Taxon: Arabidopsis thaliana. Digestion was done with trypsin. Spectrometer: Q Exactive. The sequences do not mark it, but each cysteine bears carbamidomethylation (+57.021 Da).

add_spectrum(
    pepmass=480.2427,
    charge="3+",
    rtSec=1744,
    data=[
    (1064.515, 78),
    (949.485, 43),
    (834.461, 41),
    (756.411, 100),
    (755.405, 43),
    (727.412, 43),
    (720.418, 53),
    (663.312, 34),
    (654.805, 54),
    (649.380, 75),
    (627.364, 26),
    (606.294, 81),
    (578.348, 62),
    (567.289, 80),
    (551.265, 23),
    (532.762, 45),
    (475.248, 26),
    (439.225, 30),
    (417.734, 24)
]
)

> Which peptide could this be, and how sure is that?
LNFDDNAAFRQK (secure, 99%)

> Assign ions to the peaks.
* 417.734 = y7++
* 475.248 = y8++
* 532.762 = y9++
* 578.348 = y4
* 606.294 = y10++
* 649.380 = y5
* 654.805 = y11-NH3++
* 663.312 = y11++
* 720.418 = y6
* 834.461 = y7
* 949.485 = y8
* 1064.515 = y9

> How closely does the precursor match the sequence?
The error is +4.3 ppm relative to the theoretical m/z of 480.2406.